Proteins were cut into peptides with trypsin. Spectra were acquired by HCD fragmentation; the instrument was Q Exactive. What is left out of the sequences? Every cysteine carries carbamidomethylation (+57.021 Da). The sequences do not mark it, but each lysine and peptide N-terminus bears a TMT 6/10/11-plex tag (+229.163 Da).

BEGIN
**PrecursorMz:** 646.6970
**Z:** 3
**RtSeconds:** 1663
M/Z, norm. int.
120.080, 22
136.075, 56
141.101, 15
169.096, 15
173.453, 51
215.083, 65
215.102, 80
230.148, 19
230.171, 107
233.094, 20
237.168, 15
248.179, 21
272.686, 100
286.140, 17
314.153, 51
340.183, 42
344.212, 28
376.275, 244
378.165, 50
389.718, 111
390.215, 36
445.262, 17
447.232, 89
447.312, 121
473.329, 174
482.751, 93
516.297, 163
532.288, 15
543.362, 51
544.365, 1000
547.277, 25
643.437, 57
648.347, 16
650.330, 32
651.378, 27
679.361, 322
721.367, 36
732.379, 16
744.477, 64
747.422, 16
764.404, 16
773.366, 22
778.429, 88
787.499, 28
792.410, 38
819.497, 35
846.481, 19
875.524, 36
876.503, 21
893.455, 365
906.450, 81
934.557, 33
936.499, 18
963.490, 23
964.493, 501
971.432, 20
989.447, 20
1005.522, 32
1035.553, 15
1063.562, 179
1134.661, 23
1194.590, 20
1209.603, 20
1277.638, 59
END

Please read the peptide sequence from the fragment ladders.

Precursor: m/z 646.6970; charge: 3+; neutral mass: 1937.069 Da.

y ions, from the C-terminus, starting at water plus a proton (19.018):
y1 376.275: +357.257 = K(+229.16)
y2 447.312: +71.037 = A
y3 544.365: +97.053 = P
y4 643.437: +99.072 = V
y5 744.477: +101.040 = T
y6 875.524: +131.047 = M
Last y ion to MH+: 1062.55 = a gap of unknown composition

b ions: N-terminus first, starting mass one proton (1.007):
b1 344.212: +343.205 = N with the terminal +229.16
b2 445.262: +101.050 = T
b3 516.297: +71.035 = A
b4 679.361: +163.064 = Y
b5 778.429: +99.068 = V
b6 893.455: +115.026 = D
b7 964.493: +71.038 = A
b8 1063.562: +99.069 = V
b9 1194.590: +131.028 = M

The matched peptide reads NTAYVDAVMTVPAK and has a calculated mass of 1937.070 Da.

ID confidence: confident
Ions assigned:
ion	m/z
imm. Y	136.075
internal PA-28	141.101
internal PA	169.096
internal MT-18	215.083
internal VD	215.102
intact tag	230.171
internal MT	233.094
y3^2+	272.686
internal VDA	286.140
b1	344.212
y1	376.275
internal YVD	378.165
b2	445.262
y2	447.312
b3	516.297
y3	544.365
y4	643.437
b4	679.361
y5	744.477
y12^2+	747.422
b5	778.429
y6	875.524
b6	893.455
a7	936.499
b7	964.493
b8	1063.562
b9	1194.590
b10-18	1277.638